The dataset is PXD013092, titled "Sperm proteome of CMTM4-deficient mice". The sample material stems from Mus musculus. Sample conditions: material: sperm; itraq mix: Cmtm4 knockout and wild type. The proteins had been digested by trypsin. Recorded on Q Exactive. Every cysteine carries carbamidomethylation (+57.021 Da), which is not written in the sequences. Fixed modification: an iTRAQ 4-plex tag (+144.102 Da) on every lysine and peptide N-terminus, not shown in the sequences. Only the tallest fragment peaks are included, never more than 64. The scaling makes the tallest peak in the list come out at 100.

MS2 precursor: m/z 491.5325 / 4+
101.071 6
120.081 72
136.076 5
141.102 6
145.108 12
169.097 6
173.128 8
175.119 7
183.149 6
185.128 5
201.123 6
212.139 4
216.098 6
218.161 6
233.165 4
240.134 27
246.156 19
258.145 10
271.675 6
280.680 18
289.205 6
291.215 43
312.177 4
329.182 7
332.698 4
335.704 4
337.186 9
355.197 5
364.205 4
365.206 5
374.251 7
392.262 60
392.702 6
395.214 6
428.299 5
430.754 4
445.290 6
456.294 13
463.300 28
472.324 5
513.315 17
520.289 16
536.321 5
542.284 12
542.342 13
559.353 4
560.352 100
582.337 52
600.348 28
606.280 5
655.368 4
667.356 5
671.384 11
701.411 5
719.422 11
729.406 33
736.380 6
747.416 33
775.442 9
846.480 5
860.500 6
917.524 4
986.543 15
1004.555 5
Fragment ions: y1 +K (291.215), y2 +T (392.262), y3 +A (463.300), y4 +P (560.352), y4^2 (280.680), y6 +SQ (775.442), y7 +A (846.480), b1 +T (246.156), b3 +PI (456.294), b4 +G (513.315), b5 +S (600.348), b6 +F (747.416), b7 +L (860.500), b8 +G (917.524), b9 +S (1004.555), y2-18 (374.251), y3-18 (445.290), y4-18 (542.342), y4-18^2 (271.675), y5-17 (671.384), y5-18^2 (335.704), b5-18 (582.337), b6-18 (729.406), b9-18 (986.543), a1 (218.161), a3 (428.299), a6 (719.422), internal PA-28 (141.102), internal PA (169.097), internal SL-28 (173.128), internal LA (185.128), internal SL (201.123), internal SQ (216.098), internal IGS-18 (240.134), internal IGS (258.145), internal GSLA (329.182), internal PIGS (355.197), imm(Q) (101.071), imm(F) (120.081), cleaved tag (145.108)
ID: TPIGSFLGSLASQPATK
Match probability: 99%
Elemental formula: C83[13C]6H147N21[15N]2O26
Precursor mass error: -1.1 ppm
Explained intensity: 84%
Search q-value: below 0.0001
Protein's organism: Mus musculus
Observed mass: 1962.101 Da